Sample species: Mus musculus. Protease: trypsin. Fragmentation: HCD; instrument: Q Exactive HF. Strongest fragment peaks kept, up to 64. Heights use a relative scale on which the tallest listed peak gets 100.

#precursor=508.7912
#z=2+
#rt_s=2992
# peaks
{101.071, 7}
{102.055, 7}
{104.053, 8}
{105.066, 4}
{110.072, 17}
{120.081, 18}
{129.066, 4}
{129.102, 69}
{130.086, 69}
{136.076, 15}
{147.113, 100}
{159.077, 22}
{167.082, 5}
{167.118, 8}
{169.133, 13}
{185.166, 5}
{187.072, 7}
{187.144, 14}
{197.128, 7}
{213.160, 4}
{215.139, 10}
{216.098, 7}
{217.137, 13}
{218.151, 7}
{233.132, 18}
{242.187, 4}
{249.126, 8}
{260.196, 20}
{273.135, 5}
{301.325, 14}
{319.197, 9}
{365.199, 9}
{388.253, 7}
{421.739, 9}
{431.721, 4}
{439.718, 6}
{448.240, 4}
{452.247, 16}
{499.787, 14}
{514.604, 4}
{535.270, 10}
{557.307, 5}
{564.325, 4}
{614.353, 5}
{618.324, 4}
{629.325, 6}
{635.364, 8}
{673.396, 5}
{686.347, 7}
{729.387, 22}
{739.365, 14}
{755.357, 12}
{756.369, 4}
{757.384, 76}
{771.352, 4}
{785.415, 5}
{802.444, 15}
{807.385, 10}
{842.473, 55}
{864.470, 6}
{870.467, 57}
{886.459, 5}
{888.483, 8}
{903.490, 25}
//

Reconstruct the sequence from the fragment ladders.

Precursor: m/z 508.7912; charge: 2+; neutral mass: 1015.568 Da.

y series, reading in from the C-terminus, initial value water plus a proton (19.018):
y1 147.113: +128.095 = K
y2 260.196: +113.083 = L/I
y 388.253: +128.057 = perhaps Q, or A + G (order unknown)
y 673.396: +285.143 = perhaps E + R, or V + W (order unknown)
y 802.444: +129.048 = E
y 903.490: +101.046 = T
Last y -> MH+ (whole peptide): 113.09 = L/I

Start at 1.007 (a proton) and follow the b series from the N-terminus:
b2 215.139: +214.132 = perhaps L/I + T (order unknown)
b 629.325: +414.186 = a gap that this step does not resolve
b 686.347: +57.022 = G
b 757.384: +71.037 = A
b 870.467: +113.083 = L/I
Last b ion to MH+ minus water: 128.10 = K

So far the sequence reads LTE{285.143}GALK, with masses in place of the unread parts. Mass does not tell L from I, so L stands for either.

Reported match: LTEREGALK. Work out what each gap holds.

285.143 = RE (calculated 285.144)
Total: 1015.566 Da calculated, 1015.568 Da from the precursor.

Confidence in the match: 99%
Identified fragments: internal-GA-28 at 101.071; immonium E at 102.055; internal-GA at 129.066; y1-18 at 129.102; y1-17 at 130.086; y1 at 147.113; internal-EG-28 at 159.077; internal-EG at 187.072; a2 at 187.144; b2-18 at 197.128; b2 at 215.139; y2-18 at 242.187; y2 at 260.196; y4 at 388.253; y8^2 at 452.247; precursor-18^2 at 499.787; b5 at 629.325; y6 at 673.396; b6 at 686.347; a7 at 729.387; b7 at 757.384; y7-17 at 785.415; y7 at 802.444; a8 at 842.473; b8 at 870.467; y8-17 at 886.459; y8 at 903.490